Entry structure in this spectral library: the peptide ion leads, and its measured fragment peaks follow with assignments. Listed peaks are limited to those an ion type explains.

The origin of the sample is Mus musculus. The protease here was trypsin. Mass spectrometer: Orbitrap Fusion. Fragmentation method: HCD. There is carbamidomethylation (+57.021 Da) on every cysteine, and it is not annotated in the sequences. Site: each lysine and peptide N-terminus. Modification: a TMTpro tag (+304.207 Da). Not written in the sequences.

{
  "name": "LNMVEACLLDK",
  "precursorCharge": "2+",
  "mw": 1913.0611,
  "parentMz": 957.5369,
  "ions": {"305.22": [37, "intact tag"],"418.30": [32, "b1"],"451.32": [100, "y1"],"532.34": [35, "b2"],"566.35": [24, "y2"],"635.39": [25, "a3"],"663.39": [44, "b3"],"762.45": [27, "b4"],"891.49": [41, "b5"],"962.53": [25, "b6"],"1023.58": [37, "y6"],"1122.56": [30, "b7"],"1463.75": [22, "b10"]}
}
Confidence: 99%